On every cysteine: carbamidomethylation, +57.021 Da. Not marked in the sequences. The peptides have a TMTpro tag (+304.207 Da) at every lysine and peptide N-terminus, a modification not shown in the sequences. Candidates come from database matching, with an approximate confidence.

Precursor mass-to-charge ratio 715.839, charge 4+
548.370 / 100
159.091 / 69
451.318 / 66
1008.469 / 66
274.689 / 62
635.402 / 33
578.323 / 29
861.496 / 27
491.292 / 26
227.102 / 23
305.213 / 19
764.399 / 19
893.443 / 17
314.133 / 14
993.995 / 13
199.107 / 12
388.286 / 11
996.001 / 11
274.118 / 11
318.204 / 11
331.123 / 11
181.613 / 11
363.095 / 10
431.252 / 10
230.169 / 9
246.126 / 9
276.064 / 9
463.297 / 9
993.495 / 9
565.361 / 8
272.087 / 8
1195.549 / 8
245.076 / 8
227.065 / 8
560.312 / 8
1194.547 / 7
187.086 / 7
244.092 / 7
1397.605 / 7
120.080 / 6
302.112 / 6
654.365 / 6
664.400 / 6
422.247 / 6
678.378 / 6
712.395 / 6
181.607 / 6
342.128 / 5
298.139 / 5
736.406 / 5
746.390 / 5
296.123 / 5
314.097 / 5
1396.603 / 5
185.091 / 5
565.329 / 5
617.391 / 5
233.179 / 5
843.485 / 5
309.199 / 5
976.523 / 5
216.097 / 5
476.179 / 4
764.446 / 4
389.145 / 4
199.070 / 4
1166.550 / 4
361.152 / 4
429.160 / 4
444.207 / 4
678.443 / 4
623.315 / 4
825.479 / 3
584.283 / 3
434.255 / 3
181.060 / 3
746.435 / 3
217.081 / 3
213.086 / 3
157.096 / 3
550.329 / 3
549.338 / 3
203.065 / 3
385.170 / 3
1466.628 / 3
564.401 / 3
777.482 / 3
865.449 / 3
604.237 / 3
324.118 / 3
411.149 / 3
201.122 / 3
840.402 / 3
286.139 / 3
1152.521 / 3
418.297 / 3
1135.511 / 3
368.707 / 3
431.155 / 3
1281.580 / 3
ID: WSWEDWSDCLSQDPESPK (prob. 99%)
Mods: only the fixed ones
Formula: C115[13C]14H184N26[15N]4O41S
Explained intensity: 80%
Backbone bonds with an ion: 14 of 17
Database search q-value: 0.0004
From protein: Nuclear cap-binding protein subunit 1 (NCBP1, Q09161)
Taxon: Homo sapiens
Measured neutral mass: 2859.327 Da
Peak identities:
  157.096 internal SP-28
  159.091 immonium W
  185.091 internal SP
  199.070 internal ES-18
  199.107 internal PE-28
  201.122 internal LS
  203.065 internal SD
  213.086 internal DP
  216.097 internal SQ
  217.081 internal ES
  227.065 internal ED-18
  227.102 internal PE
  244.092 internal QD
  245.076 internal ED
  274.118 internal SW
  274.689 y2^2
  276.064 internal DC
  296.123 internal PES-18
  302.112 internal DW
  305.213 tag ion
  309.199 y3-18^2
  314.133 internal PES
  318.204 y3^2
  324.118 internal DPE-18
  331.123 internal SQD
  342.128 internal DPE
  361.152 internal CLS
  363.095 internal SDC
  389.145 internal DWS
  422.247 y5-18^2
  429.160 internal DPES
  431.155 internal WED
  431.252 y5^2
  444.207 internal LSQD
  451.318 y1
  463.297 a1
  476.179 internal SDCL
  491.292 b1
  548.370 y2
  550.329 a2
  560.312 b2-18
  578.323 b2
  617.391 y3-18
  635.402 y3
  736.406 a3
  746.390 b3-18
  746.435 y4-18
  764.399 b3
  764.446 y4
  843.485 y5-18
  861.496 y5
  865.449 a4
  893.443 b4
  976.523 y6
  1008.469 b5
  1166.550 a6
  1194.547 b6
  1195.549 b6 isotope
  1281.580 b7
  1396.603 b8
  1397.605 b8 isotope

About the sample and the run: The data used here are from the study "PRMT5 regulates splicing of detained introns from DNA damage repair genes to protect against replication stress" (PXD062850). Sample source (organism): Homo sapiens. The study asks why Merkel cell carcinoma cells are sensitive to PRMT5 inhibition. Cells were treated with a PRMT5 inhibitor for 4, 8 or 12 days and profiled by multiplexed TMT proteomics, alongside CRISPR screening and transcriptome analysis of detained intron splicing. Sample conditions: material: Merkel cell carcinoma cells. Digestion: trypsin. Acquisition: HCD on Orbitrap Eclipse.